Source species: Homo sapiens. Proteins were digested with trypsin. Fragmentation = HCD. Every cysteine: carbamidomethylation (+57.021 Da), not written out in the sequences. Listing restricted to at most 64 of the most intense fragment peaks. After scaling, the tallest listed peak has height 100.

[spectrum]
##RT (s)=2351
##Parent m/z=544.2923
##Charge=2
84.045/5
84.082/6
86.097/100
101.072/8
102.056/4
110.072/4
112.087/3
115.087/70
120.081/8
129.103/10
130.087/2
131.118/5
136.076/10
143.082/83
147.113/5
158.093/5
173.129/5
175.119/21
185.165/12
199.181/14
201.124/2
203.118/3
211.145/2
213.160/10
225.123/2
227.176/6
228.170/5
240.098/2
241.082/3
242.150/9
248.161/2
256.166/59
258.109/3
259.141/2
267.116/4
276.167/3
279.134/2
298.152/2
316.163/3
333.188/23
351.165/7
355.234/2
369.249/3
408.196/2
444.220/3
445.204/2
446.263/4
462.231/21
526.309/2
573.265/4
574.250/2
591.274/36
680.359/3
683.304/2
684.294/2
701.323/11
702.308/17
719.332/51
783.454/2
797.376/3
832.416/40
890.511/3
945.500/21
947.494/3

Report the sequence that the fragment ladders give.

The precursor sits at m/z 544.2923 with charge 2+, so the neutral mass is 1086.570 Da.

From the C-terminus, the y series, with water plus one proton (19.018) as its origin:
y1 175.119: +156.101 = R
y2 276.167: +101.048 = T
y3 333.188: +57.021 = G
y4 462.231: +129.043 = E
y5 591.274: +129.043 = E
y6 719.332: +128.058 = Q
y7 832.416: +113.084 = L/I
y8 945.500: +113.084 = L/I
Between the last y ion and the whole peptide (MH+): 142.08 = perhaps A + A

The b series is read from the N-terminus and starts from a proton (1.007):
b ion 143.082: +142.075 = perhaps A + A
b ion 256.166: +113.084 = L/I
b ion 369.249: +113.083 = L/I

Result: [142.075 Da]LLQEEGTR, incomplete where a mass is shown. Each L may be isoleucine.

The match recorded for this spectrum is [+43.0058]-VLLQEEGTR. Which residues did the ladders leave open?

142.075 = [+43.0058]-V (calculated 142.074)
Peptide mass: 1086.567 Da (calculated).

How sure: very high, 99%
Ion assignments: 175.12 [y1], 276.17 [y2], 333.19 [y3], 462.23 [y4], 591.27 [y5], 719.33 [y6], 832.42 [y7], 945.50 [y8], 143.08 [b1], 256.17 [b2], 369.25 [b3], 158.09 [y1-NH3], 259.14 [y2-NH3], 316.16 [y3-NH3], 444.22 [y4-H2O], 445.20 [y4-NH3], 573.27 [y5-H2O], 574.25 [y5-NH3], 701.32 [y6-H2O], 702.31 [y6-NH3], 351.17 [y6-H2O²⁺], 408.20 [y7-NH3²⁺], 115.09 [a1], 228.17 [a2], 199.18 [int LL-CO], 227.18 [int LL], 240.10 [int QE-H2O], 242.15 [int LQ], 258.11 [int QE], 355.23 [int LLQ], 84.05 [immonium E-H2O], 86.10 [immonium L/I], 101.07 [immonium Q], 102.06 [immonium E], 112.09 [immonium R-NH3]